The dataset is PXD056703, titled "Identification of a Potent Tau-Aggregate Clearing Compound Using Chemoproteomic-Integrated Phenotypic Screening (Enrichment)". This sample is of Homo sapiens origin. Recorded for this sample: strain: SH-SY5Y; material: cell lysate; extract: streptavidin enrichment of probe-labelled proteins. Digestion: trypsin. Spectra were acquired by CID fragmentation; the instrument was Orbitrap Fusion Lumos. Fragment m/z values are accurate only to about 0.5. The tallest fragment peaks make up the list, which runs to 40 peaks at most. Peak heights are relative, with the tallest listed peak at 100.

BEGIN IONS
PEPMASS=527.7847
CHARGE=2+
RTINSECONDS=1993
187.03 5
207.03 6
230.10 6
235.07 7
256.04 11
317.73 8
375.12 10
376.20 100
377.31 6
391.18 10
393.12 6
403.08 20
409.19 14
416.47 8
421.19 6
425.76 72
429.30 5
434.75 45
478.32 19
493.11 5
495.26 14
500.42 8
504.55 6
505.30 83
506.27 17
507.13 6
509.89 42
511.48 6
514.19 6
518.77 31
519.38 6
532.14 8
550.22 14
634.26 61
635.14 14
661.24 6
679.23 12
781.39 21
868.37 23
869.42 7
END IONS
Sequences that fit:
1) VSSFEEK[TMT6plex] (high)
PTMs: a TMT 6/10/11-plex tag on K7 | Formula: C44[13C]4H76N9[15N]O16 | Monoisotopic mass: 1053.5545 Da | Mass error: +0.3 ppm | Intensity explained: 78% | Backbone bonds with an ion: 6 of 6 | Source protein: Malate dehydrogenase, mitochondrial (MDH2, P40926) | Protein positions: 308-314 | Protein's organism: Homo sapiens | Measured neutral mass: 1053.555 Da
Fragment ions:
b2 187.03
b3-H2O 256.04
y1 376.20
y1 13C 377.31
y4++ 391.18
a4 393.12
b4-H2O 403.08
b4 421.19
y5-H2O++ 425.76
y5++ 434.75
y6++ 478.32
y2 505.30
y2 13C 506.27
precursor-H2O++ 518.77
b5-H2O 532.14
b5 550.22
y3 634.26
y3 13C 635.14
b6-H2O 661.24
b6 679.23
y4 781.39
y5 868.37
y5 13C 869.42